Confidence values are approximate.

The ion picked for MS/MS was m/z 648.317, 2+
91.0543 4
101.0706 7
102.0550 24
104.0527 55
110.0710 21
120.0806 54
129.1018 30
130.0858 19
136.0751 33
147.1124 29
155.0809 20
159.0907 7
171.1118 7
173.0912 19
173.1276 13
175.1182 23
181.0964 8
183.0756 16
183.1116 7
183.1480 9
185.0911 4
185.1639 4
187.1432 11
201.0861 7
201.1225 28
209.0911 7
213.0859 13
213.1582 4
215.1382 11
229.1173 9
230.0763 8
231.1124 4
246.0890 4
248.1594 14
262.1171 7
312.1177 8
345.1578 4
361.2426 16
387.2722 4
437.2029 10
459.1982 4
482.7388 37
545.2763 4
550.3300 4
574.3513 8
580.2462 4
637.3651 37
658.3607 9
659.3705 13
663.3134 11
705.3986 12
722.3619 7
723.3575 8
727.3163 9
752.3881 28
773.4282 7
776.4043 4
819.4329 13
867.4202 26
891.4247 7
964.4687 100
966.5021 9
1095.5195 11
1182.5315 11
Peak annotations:
  104.0527 imm(M)
  136.0751 imm(Y)
  173.1276 a2
  175.1182 y1
  183.1116 b2-H2O
  185.0911 int PD-CO
  185.1639 int VL-CO
  201.1225 b2
  213.0859 int PD
  213.1582 int VL
  387.2722 y3
  482.7388 y8(2+)
  550.3300 y4
  637.3651 y5
  752.3881 y6
  867.4202 y7
  964.4687 y8
  1095.5195 y9
  1182.5315 y10
Likeliest peptide: LSMPDDSYVLR
Probability correct: 99%
PTMs: none; Theoretical neutral mass: 1294.6227 Da; Intensity explained: 46%; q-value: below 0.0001; Species: Mytilus edulis; Observed mass: 1294.619 Da

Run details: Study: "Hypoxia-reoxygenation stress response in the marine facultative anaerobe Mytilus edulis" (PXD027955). The origin of the sample is Mytilus edulis. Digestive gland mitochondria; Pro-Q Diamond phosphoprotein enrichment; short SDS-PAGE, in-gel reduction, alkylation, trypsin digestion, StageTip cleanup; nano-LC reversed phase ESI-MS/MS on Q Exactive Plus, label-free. Proteins were subjected to digestion with trypsin.